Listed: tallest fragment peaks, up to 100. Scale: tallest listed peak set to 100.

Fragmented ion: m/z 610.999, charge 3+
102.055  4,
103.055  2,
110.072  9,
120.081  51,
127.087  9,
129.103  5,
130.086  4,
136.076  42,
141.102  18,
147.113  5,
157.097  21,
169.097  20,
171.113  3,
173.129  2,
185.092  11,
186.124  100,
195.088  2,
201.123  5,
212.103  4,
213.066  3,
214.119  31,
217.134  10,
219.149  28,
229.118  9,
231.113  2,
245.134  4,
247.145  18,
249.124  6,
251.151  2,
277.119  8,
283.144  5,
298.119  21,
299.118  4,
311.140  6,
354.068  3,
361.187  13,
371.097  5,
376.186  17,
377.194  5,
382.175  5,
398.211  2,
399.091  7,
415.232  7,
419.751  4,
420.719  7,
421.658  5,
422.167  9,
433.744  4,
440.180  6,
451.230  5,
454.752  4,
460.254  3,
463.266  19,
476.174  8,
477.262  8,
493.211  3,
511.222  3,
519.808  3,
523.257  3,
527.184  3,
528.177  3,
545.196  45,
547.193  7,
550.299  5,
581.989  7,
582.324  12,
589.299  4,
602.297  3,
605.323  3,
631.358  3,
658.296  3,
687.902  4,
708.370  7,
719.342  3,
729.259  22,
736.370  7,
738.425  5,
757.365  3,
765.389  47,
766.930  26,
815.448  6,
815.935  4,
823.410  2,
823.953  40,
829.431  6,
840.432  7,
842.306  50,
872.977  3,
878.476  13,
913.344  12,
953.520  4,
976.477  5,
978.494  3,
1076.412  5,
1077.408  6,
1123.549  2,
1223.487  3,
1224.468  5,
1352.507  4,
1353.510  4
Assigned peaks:
- y3 +FRE, 451.230
- y4 +V, 550.299
- y6 +GT, 708.370
- y7 +G, 765.389
- y8 +L, 878.476
- y11++ +RNI, 631.358
- y12++ +I, 687.902
- y13++ +T, 738.425
- y14++ +G, 766.930
- y15++ +N, 823.953
- y16+++ +P, 581.989
- b2 +SP, 185.092
- b8, 840.432
- b8++, 420.719
- b9 +I, 953.520
- b9++, 477.262
- y15-NH3++, 815.448
- b5-NH3, 440.180
- b8-NH3, 823.410
- a2, 157.097
- prec-NH3+++, 605.323
- immonium E, 102.055
- immonium F, 120.081
- y16+++ isotope, 582.324
Best hit: SPNGTIRNILGGTVFRE
ID confidence: near certain, 99%
PTMs: none | Molecular formula: C79H131N25O25 | Theoretical neutral mass: 1829.9748 Da | Backbone bonds with an ion: 12 of 16

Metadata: The specimen is from Homo sapiens. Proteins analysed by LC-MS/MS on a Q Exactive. Experimental condition: method: Q Exactive, LC-MS/MS. The experiment used HCD for fragmentation.